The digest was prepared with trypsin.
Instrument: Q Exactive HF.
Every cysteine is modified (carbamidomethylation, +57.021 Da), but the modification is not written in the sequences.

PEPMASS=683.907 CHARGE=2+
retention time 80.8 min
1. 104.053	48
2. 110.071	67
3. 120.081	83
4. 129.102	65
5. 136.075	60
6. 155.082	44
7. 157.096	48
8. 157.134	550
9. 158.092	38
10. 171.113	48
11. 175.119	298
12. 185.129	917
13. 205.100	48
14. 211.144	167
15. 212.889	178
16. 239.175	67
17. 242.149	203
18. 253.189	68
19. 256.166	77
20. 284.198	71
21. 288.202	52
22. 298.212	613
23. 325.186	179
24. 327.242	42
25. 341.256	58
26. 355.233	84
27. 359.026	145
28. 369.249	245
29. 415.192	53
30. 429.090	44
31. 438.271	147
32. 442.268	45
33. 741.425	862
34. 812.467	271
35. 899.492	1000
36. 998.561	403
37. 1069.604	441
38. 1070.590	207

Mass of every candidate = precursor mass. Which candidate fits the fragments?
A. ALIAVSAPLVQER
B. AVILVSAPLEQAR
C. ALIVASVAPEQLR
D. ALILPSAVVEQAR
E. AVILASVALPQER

Option: A; peptide: ALIAVSAPLVQER. Tally of matched b and y ions: 9 for A, 3 for B, 7 for C, 4 for D and 5 for E.

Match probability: 0.99
Assigned peaks:
157.134	a2
158.092	y1-NH3
171.113	int AV
175.119	y1
185.129	b2
211.144	int PL
284.198	int IAV
298.212	b3
341.256	a4
369.249	b4
415.192	y3-NH3
438.271	int PLVQ
741.425	y6
812.467	y7
899.492	y8
998.561	y9
1069.604	y10